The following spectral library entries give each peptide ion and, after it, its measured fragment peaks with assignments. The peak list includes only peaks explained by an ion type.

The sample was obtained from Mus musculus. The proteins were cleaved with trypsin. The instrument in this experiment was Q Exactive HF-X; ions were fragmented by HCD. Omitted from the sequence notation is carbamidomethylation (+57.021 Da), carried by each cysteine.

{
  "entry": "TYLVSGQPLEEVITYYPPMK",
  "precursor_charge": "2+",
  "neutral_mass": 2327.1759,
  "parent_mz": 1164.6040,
  "ions": [[129.103,6,"y1-H2O"],[136.076,5,"Y immonium"],[147.113,5,"y1"],[187.108,7,"int VS"],[213.160,5,"int LV"],[237.123,19,"a2"],[265.118,73,"b2"],[273.120,9,"int SGQ"],[300.191,5,"int LVS"],[372.187,10,"int VSGQ"],[375.207,11,"y3"],[378.202,91,"b3"],[449.276,12,"a4"],[469.228,5,"int PLEE"],[472.259,100,"y4"],[477.270,20,"b4"],[564.303,7,"b5"],[568.299,10,"int PLEEV"],[603.311,5,"b6-H2O"],[621.320,6,"b6"],[635.321,25,"y5"],[681.380,7,"int PLEEVI"],[731.370,13,"b7-H2O"],[732.358,6,"b7-NH3"],[749.384,12,"b7"],[790.409,6,"y13^2"],[798.388,8,"y6"],[899.428,16,"y7"],[967.482,5,"y17-NH3^2"],[1012.520,13,"y8"],[1111.570,8,"y9"],[1240.624,11,"y10"],[1369.667,9,"y11"],[1579.811,60,"y13"],[1851.897,6,"y16"]]
}
Estimated confidence: 0.90

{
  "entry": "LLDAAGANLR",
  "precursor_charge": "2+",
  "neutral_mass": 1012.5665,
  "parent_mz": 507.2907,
  "ions": [[158.093,12,"y1-NH3"],[175.119,100,"y1"],[199.181,79,"a2"],[227.176,31,"b2"],[288.203,53,"y2"],[342.204,16,"b3"],[530.306,40,"y5"],[672.382,32,"y7"],[787.407,96,"y8"],[900.486,14,"y9"]]
}
Estimated confidence: 0.99

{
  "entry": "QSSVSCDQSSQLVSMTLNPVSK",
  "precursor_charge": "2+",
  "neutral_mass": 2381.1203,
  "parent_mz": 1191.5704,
  "ions": [[129.103,4,"y1-H2O"],[147.114,4,"y1"],[216.098,17,"b2"],[234.145,25,"y2"],[284.160,4,"int PVS"],[285.120,10,"b3-H2O"],[303.130,9,"b3"],[311.171,4,"int NPV"],[363.098,8,"int SCD"],[384.188,17,"b4-H2O"],[385.172,11,"b4-NH3"],[402.199,6,"b4"],[404.123,6,"int CDQ"],[430.266,100,"y4"],[471.223,4,"b5-H2O"],[472.205,11,"b5-NH3"],[489.230,4,"b5"],[491.155,8,"int SCDQ"],[527.286,4,"y5-NH3"],[544.310,39,"y5"],[657.394,12,"y6"],[746.277,8,"b7-H2O"],[747.268,5,"b7-NH3"],[758.443,32,"y7"],[764.286,10,"b7"],[874.337,5,"b8-H2O"],[875.321,6,"b8-NH3"],[889.490,13,"y8"],[962.352,11,"b9-NH3"],[976.514,74,"y9"],[1075.584,31,"y10"],[1182.570,26,"parent-H2O^2"],[1188.665,18,"y11"],[1290.533,11,"b12-NH3"],[1307.557,4,"b12"],[1316.721,7,"y12"],[1388.608,4,"b13-H2O"],[1389.613,6,"b13-H2O 13C"],[1403.761,16,"y13"],[1406.625,5,"b13"],[1490.791,17,"y14"],[1618.844,5,"y15"],[1733.869,4,"y16"]]
}
Estimated confidence: 0.99